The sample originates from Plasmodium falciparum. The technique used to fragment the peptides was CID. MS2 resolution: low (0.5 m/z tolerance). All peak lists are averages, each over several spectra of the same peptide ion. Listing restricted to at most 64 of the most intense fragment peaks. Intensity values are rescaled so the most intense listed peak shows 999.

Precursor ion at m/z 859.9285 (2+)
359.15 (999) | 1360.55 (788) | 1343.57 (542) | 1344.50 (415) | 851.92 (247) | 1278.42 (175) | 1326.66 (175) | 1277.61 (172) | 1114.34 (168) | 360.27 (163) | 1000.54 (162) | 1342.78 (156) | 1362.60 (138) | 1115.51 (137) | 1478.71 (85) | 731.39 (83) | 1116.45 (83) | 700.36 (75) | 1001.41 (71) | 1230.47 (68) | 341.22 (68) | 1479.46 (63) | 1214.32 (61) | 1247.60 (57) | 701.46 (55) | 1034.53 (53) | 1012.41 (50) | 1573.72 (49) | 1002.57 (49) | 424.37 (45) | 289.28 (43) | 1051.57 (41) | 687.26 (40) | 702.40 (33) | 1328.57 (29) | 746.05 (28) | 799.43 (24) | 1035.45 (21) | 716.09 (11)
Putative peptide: LQSLYNNWNNIPDK (0.90)
Modified residues: none
Chemical formula: C77H115N21O24
Matched intensity: 68%
Matched peaks: 341.22 y3-H2O | 359.15 y3 | 360.27 y3 13C | 424.37 b4-H2O | 700.36 y6 | 1000.54 y8 | 1114.34 y9 | 1230.47 b10-NH3 | 1247.60 b10 | 1277.61 y10 | 1342.78 b11-H2O | 1343.57 b11-NH3 | 1344.50 b11-NH3 13C | 1360.55 b11